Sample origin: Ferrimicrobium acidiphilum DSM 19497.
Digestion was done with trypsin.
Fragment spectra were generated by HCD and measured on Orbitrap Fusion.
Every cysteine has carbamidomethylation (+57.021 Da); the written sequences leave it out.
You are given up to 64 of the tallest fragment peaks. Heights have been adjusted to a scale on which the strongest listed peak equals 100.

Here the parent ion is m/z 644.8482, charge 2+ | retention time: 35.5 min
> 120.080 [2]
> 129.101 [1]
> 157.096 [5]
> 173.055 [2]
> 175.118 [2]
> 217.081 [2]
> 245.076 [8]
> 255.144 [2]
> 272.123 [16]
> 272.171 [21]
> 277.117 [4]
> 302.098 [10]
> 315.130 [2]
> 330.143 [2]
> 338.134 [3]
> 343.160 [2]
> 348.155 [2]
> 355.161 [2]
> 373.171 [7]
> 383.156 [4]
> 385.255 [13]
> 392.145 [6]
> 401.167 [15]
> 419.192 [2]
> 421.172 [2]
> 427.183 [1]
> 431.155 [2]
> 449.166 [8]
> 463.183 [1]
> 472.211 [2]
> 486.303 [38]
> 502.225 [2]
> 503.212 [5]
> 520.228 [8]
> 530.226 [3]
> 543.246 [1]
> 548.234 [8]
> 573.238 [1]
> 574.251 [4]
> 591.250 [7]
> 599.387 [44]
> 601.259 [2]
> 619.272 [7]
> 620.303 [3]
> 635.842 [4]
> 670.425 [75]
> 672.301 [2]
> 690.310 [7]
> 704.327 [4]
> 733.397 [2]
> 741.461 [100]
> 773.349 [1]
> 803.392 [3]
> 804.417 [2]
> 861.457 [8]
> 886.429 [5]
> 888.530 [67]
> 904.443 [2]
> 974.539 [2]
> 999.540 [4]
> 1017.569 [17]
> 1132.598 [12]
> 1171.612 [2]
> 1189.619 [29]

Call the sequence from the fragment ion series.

The precursor's neutral mass is 1287.682 Da, given m/z 644.8482 and charge 2+.

Series: y; read from: C-terminus; start: water plus a proton (19.018):
y1 175.118: +156.100 = R
y2 272.171: +97.053 = P
y3 385.255: +113.084 = L/I
y4 486.303: +101.048 = T
y5 599.387: +113.084 = L/I
y6 670.425: +71.038 = A
y7 741.461: +71.036 = A
y8 888.530: +147.069 = F
y9 1017.569: +129.039 = E
y10 1132.598: +115.029 = D
y11 1189.619: +57.021 = G
Intact peptide (MH+) less the final y ion: 99.07 = V

b series | from N-terminus | start H+ (1.007):
b? 157.096: +156.089 = a gap that may be R, or G + V (this step gives no order)
b? 272.123: +115.027 = D
b? 401.167: +129.044 = E
b? 548.234: +147.067 = F
b? 619.272: +71.038 = A
b? 690.310: +71.038 = A
b? 803.392: +113.082 = L/I
b? 904.443: +101.051 = T
MH+ - H2O - last b ion: 366.24 = an unread stretch

The peptide VGDEFAALTLPR is the match, with a theoretical mass of 1287.682 Da. The steps do not tell L from I, so the letters chosen there are not shown by the ladders.

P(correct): 99%
Fragment annotation: F immonium = 120.080, a2 = 129.101, b2 = 157.096, int. GD = 173.055, y1 = 175.118, int. DE-CO = 217.081, int. DE = 245.076, y2-NH3 = 255.144, b3 = 272.123, y2 = 272.171, int. EF = 277.117, int. GDE = 302.098, int. EFA-H2O = 330.143, int. EFA = 348.155, a4 = 373.171, b4-H2O = 383.156, y3 = 385.255, int. DEF = 392.145, b4 = 401.167, int. EFAA = 419.192, int. GDEF = 449.166, int. DEFA = 463.183, y4 = 486.303, b5-H2O = 530.226, b5 = 548.234, y5 = 599.387, b6-H2O = 601.259, b6 = 619.272, precursor-H2O++ = 635.842, y6 = 670.425, b7-H2O = 672.301, b7 = 690.310, y7 = 741.461, b8 = 803.392, b9-H2O = 886.429, y8 = 888.530, b9 = 904.443, y9 = 1017.569, y10 = 1132.598, y11-H2O = 1171.612, y11 = 1189.619